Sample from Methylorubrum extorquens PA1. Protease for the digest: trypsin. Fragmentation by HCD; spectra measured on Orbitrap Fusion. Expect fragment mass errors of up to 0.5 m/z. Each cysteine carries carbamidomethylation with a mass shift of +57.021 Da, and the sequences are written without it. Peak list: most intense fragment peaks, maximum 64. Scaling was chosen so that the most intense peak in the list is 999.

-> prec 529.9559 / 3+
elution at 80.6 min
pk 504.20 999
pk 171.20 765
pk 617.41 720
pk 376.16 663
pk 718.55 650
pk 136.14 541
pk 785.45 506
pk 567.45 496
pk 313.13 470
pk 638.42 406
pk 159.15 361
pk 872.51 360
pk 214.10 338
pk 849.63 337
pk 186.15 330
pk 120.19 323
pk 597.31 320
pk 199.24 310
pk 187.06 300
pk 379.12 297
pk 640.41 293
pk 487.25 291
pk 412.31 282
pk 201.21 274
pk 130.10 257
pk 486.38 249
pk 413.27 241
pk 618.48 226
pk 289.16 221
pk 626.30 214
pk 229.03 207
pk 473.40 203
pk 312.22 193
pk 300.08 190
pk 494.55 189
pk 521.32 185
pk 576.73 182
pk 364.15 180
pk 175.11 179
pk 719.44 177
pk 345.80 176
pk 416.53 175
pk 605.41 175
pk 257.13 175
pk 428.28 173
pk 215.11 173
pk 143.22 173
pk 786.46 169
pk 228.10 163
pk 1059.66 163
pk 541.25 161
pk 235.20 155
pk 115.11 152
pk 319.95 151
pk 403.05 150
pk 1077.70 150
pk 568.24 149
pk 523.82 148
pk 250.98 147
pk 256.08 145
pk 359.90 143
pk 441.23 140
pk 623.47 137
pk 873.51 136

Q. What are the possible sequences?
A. VVNVVDLMTLQSNR, probability 99%

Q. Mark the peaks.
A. y4 = 504.20, a2 = 171.20, y5 = 617.41, y3 = 376.16, y6 = 718.55, b3 = 313.13, y11^2 = 638.42, y7 = 849.63, b2 = 199.24, y4-NH3 = 487.25, b4 = 412.31, b9^2 or y4-H2O = 486.38, y5+i = 618.48, y2 = 289.16, b6 = 626.30, y1 = 175.11, y6+i = 719.44, y9 = 1077.70, y6^2 = 359.90

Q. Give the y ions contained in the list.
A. y1, y2, y3, y4, y5, y6, y7, y9 and y11.

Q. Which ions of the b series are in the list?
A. b2, b3, b4 and b6.

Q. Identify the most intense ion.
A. Ion y4 is the peak at m/z 504.20: the last 4 residues (QSNR), charge 1+.

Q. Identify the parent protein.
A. Probable phosphoketolase (KEC54_03115, A0AAX3WKR8), residues 665 to 678; number of other genes with the same peptide: 2.